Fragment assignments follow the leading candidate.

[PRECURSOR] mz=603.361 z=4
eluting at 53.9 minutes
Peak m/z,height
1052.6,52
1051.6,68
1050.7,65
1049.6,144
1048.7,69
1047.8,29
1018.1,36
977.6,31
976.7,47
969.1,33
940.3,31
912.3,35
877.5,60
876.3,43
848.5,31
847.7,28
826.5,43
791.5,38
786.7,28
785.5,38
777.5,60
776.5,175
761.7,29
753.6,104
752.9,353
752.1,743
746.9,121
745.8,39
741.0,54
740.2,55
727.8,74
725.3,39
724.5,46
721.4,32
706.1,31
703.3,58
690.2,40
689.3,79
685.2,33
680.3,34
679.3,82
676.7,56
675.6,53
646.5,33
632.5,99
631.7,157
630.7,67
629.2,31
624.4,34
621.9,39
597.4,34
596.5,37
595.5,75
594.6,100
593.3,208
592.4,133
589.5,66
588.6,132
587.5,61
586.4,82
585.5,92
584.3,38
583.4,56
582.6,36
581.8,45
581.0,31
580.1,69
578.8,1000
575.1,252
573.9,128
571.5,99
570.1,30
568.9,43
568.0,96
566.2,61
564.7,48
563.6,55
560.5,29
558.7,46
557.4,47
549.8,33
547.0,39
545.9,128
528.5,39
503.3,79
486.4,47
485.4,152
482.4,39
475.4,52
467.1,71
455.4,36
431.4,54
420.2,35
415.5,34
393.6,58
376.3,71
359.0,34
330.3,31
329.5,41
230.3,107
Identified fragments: y1 376.3, y2 475.4, b8+++ 545.9, y3-NH3 571.5, b6++ 575.1, y3 588.6, y3 iso1 589.5, y7++ 631.7, y4 675.6, b7++ 753.6, y5 776.5, y5 iso1 777.5
Assignment: [+229.1629]-EK[+229.1629]SETDK[+229.1629]ETSLVK[+229.1629]
Match confidence: very high, 99%
Other contenders: nothing close
Formula: C94[13C]16H188N20[15N]4O34; Matched intensity: 16%; Protein match: Centrosomal protein of 170 kDa (CEP170, Q5SW79); Position in protein: 730-742; Protein's organism: Homo sapiens; Measured neutral mass: 2409.415 Da; Order not fixed by the main ion series: E1-D6

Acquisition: Sample species: Homo sapiens. Conditions of this sample: material: GFP-trap pulldown from cultured cells; treatment: GFP-trap pull-down; method: TMT 10plex, high-pH fractionated, SPS-MS3, Proteome Discoverer result file. Protease used: trypsin. Precursor fragmentation: CID. Expect fragment mass errors of up to 0.5 m/z.